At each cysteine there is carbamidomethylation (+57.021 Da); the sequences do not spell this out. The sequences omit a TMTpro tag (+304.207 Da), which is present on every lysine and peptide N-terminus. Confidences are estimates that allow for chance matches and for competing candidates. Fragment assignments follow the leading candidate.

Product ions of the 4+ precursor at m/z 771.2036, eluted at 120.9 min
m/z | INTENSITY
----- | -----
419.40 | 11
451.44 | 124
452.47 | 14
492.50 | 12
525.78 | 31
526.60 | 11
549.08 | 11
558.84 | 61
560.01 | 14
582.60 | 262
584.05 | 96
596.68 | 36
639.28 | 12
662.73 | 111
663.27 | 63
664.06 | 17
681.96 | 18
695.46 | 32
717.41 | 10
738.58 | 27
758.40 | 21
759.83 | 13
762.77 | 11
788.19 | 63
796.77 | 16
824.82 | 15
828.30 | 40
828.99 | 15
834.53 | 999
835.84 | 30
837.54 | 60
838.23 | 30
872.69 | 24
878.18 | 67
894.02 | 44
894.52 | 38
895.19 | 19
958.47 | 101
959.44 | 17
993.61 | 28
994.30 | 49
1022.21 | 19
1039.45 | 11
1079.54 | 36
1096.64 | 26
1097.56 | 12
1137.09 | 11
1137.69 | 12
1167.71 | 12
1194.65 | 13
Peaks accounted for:
451.44	y1
582.60	y2
695.46	y3
1096.64	y7
584.05	b5²⁺
738.58	b8²⁺
788.19	b9²⁺
837.54	b10²⁺
894.02	b11²⁺
993.61	b13²⁺
834.53	b18³⁺
958.47	b12²⁺ or y15²⁺
452.47	y1 M+1
1097.56	y7 M+1
Best hit: NPAFKPVLVVIQAGDDNLMK - 0.99
Modifications: only the fixed ones
Elemental formula: C122[13C]21H236N28[15N]6O37S
Calculated mass: 3080.7878 Da
Error: -0.8 ppm
Cleavages seen: 9 of 19
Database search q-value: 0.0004
Source protein: Monofunctional C1-tetrahydrofolate synthase, mitochondrial (Mthfd1l, Q3V3R1)
Protein positions: 92-111
Order not fixed by the main ion series: N1-K5, P6-L8, Q12-A13, G14-N17

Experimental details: organism=Mus musculus. Proteomics part of a multi-omics study of retinal aging across nine genetically diverse mouse strains (C57BL/6J, 129S1/SvImJ, NZO/HlLtJ, WSB/EiJ, CAST/EiJ, PWK/PhJ, NOD/ShiLtJ, A/J, BALB/cJ) at 4, 12 and 18+ months in both sexes. Retinal samples were randomized into TMTpro 16-plex multiplexes with a pooled carrier channel, so each run mixes strains and ages. Experimental condition: material: retina; mixed conditions: nine mouse strains at 4, 12 and 18 months, both sexes, plus pooled carrier channel. The peptides come from proteins digested with trypsin. MS instrument: Orbitrap Eclipse | fragmentation: CID. Fragment m/z values are accurate only to about 0.5.